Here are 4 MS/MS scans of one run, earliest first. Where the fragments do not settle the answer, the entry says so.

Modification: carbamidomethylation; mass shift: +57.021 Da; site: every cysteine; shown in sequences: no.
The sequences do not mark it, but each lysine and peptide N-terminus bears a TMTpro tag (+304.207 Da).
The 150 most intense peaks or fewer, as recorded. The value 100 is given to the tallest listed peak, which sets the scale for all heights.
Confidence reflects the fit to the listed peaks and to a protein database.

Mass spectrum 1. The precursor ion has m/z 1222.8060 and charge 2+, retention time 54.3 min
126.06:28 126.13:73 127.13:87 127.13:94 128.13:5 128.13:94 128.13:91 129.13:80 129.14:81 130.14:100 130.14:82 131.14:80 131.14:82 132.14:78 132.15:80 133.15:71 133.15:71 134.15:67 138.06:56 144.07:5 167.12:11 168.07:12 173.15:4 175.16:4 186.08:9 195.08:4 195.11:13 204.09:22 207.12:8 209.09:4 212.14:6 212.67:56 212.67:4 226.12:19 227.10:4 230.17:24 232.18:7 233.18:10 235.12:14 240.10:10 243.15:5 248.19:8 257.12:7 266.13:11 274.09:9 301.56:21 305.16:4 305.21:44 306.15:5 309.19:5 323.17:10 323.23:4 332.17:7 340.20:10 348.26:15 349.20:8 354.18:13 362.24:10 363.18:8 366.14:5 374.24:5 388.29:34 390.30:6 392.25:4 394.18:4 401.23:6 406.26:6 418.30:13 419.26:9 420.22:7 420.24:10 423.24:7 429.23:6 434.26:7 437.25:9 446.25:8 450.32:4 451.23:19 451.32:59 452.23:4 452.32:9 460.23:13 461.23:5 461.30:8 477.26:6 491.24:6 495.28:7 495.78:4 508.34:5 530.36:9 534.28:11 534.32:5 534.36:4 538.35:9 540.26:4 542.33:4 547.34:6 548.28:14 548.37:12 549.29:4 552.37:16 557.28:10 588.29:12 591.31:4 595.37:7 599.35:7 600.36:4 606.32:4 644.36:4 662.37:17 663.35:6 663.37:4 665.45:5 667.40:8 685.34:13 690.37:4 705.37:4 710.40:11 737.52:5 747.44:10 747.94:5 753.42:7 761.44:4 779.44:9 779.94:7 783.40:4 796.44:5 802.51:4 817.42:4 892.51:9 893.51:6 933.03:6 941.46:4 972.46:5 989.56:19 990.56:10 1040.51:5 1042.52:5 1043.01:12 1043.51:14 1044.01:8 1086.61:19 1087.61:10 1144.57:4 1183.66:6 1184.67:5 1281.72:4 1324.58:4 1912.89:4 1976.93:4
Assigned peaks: none
First choice: not identified

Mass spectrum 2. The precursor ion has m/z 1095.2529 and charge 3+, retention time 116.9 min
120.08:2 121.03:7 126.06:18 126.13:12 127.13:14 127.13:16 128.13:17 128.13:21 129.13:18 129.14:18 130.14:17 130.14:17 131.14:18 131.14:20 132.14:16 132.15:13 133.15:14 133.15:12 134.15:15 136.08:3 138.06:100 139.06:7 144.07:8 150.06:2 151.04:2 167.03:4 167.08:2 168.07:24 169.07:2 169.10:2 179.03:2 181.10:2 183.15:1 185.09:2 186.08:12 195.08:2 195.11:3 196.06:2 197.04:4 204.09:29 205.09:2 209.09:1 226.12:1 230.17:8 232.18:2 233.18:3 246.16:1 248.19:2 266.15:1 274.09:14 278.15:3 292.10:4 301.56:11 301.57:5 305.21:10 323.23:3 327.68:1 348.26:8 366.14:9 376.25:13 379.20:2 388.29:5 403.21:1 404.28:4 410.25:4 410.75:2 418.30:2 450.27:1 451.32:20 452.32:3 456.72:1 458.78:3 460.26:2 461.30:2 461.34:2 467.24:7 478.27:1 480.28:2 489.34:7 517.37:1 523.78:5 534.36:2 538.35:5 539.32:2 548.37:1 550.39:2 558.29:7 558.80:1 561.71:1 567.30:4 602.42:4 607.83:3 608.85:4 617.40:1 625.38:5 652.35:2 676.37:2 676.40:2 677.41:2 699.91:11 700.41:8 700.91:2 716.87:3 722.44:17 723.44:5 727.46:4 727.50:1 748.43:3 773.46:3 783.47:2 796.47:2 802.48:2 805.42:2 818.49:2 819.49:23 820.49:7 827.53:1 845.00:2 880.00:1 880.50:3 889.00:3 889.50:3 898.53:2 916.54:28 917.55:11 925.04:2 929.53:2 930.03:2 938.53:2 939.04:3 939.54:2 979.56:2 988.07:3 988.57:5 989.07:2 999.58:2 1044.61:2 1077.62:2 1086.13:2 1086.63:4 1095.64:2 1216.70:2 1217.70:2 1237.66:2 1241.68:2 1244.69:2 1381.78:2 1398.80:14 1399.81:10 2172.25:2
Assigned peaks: none
First choice: not identified

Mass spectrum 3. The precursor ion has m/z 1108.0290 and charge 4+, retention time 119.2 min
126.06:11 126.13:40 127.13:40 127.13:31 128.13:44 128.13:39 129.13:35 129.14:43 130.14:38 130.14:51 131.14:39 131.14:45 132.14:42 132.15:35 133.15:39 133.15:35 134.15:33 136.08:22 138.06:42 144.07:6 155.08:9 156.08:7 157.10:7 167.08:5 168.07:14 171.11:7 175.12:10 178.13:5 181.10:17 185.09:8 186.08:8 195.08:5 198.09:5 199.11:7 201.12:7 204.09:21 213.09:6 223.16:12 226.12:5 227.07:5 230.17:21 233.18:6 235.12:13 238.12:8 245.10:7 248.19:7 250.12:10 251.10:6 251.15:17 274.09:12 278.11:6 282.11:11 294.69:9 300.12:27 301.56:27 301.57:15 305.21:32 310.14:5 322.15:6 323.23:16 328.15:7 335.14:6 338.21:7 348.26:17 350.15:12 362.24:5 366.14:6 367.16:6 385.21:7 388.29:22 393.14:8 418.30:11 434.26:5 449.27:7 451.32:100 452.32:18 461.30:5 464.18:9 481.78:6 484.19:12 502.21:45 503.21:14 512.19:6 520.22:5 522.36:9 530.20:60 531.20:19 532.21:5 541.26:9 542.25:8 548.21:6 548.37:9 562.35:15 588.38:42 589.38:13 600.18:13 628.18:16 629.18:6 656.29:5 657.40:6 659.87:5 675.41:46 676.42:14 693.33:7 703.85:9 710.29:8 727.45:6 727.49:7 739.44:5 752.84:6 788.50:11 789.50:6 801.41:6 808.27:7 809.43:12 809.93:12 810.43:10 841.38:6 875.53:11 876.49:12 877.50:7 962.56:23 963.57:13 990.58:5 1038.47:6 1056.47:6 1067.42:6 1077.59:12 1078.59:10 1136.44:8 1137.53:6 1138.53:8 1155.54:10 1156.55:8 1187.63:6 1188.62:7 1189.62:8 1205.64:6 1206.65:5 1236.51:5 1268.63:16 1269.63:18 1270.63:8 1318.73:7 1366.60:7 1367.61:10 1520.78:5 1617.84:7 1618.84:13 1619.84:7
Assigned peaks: y1 at 451.32, reporter ion at 130.14, b3 at 675.41, reporter ion at 131.14, reporter ion at 128.13, reporter ion at 129.14, reporter ion at 132.14, reporter ion at 127.13, reporter ion at 126.13, reporter ion at 131.14, reporter ion at 128.13, reporter ion at 133.15, reporter ion at 130.14, reporter ion at 129.13, reporter ion at 132.15, reporter ion at 133.15, reporter ion at 134.15, reporter ion at 127.13, b6 at 962.56, immonium Y at 136.08, b15-H3PO4^2+ at 1269.63, y1 M+1 at 452.32, b3 M+1 at 676.42, b6 M+1 at 963.57, b7 at 1077.59, b5 at 875.53, b1 at 418.30, b7 M+1 at 1078.59, b16-NH3^2+ at 1367.61, b3-H2O at 657.40
First choice: LQESISDFY[Phospho]WYYS[Phospho]GKDIIDESGQHNFSK
Confidence in the match: 5%
Next best: LQESISDFY[Phospho]WYY[Phospho]SGKDIIDESGQHNFSK, probability 5%; LQESISDFY[Phospho]WY[Phospho]YSGKDIIDESGQHNFSK, probability 5%; LQESISDFY[Phospho]WYYSGKDIIDESGQHNFS[Phospho]K, probability 5%; something unlisted, probability 80%
The doubt is over which residue is modified.

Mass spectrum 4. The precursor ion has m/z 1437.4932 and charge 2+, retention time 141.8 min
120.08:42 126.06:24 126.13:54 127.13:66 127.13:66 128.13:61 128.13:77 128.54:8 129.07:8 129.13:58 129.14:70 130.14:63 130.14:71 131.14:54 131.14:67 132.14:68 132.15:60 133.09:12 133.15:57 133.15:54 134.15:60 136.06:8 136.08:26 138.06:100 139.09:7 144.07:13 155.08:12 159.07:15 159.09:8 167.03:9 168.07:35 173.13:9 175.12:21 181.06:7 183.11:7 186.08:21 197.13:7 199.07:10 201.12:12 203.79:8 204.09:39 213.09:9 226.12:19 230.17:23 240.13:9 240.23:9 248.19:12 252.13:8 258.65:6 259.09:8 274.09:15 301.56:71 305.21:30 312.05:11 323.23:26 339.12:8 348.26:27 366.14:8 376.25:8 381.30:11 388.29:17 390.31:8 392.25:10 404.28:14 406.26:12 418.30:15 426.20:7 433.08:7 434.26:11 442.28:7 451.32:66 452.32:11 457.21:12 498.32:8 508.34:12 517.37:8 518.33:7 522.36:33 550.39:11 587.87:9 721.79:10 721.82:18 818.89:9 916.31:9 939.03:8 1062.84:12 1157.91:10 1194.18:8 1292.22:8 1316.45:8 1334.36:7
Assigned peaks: none
First choice: unknown

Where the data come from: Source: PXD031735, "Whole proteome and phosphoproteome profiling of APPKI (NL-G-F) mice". The sample derives from Mus musculus. Brain proteome and phosphoproteome of APP knock-in (NL-G-F) mice were profiled with TMT labelling and compared with wild type controls to understand molecular changes in amyloid pathology. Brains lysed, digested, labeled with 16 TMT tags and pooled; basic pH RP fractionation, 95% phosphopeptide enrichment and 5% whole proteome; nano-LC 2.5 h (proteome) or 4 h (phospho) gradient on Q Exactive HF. Recorded for this sample: material: brain. Peptides were produced with trypsin as the protease. MS2 spectra: HCD, acquired on Q Exactive HF.